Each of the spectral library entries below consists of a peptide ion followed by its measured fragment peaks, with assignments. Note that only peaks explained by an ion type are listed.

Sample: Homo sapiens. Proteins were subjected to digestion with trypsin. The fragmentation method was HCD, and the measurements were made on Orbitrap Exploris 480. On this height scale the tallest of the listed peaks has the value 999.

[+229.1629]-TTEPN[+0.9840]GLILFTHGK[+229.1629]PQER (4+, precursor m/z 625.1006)
Peak: 110.071 / 337 = imm(H)
Peak: 120.081 / 421 = imm(F)
Peak: 175.119 / 193 = y1
Peak: 213.087 / 142 = internal PN[+0.9840]
Peak: 230.170 / 337 = tag ion
Peak: 432.266 / 122 = b2
Peak: 472.280 / 224 = y6^2
Peak: 529.272 / 214 = y4
Peak: 533.313 / 130 = a3
Peak: 540.809 / 360 = y7^2
Peak: 561.308 / 755 = b3
Peak: 591.333 / 458 = y8^2
Peak: 664.867 / 693 = y9^2
Peak: 721.409 / 762 = y10^2
Peak: 773.387 / 250 = b5
Peak: 777.950 / 338 = y11^2
Peak: 830.408 / 999 = b6
Peak: 915.498 / 228 = a7
Peak: 943.499 / 745 = b7
Peak: 1056.574 / 136 = b8
ID confidence: 0.98

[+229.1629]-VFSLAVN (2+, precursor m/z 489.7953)
Peak: 120.081 / 130 = imm(F)
Peak: 133.061 / 999 = y1
Peak: 230.170 / 628 = tag ion
Peak: 232.129 / 91 = y2
Peak: 301.245 / 163 = a1
Peak: 329.238 / 367 = b1
Peak: 476.303 / 147 = b2
Peak: 545.331 / 186 = b3-H2O
Peak: 563.338 / 894 = b3
Peak: 648.426 / 266 = a4
Peak: 658.408 / 211 = b4-H2O
Peak: 676.422 / 851 = b4
Peak: 747.462 / 642 = b5
ID confidence: 0.99

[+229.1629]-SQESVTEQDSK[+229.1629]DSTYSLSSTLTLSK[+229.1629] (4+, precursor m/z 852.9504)
Peak: 136.075 / 189 = imm(Y)
Peak: 187.144 / 95 = internal TL-CO
Peak: 215.139 / 87 = internal TL
Peak: 230.170 / 327 = tag ion
Peak: 376.276 / 546 = y1
Peak: 463.307 / 999 = y2
Peak: 574.304 / 114 = b3
Peak: 576.392 / 487 = y3
Peak: 661.335 / 156 = b4
Peak: 677.439 / 689 = y4
Peak: 760.404 / 337 = b5
Peak: 790.515 / 145 = y5
Peak: 839.438 / 143 = b11^2
Peak: 861.455 / 102 = b6
Peak: 896.950 / 257 = b12^2
Peak: 940.468 / 120 = b13^2
Peak: 981.987 / 127 = b14-H2O^2
Peak: 990.494 / 121 = b7
Peak: 1072.531 / 201 = b15^2
Peak: 1107.035 / 252 = b16-H2O^2
Peak: 1116.036 / 195 = b16^2
Peak: 1172.587 / 105 = b17^2
Peak: 1216.094 / 112 = b18^2
Peak: 1233.591 / 83 = b9
Peak: 1301.633 / 122 = b20-NH3^2
ID confidence: 0.99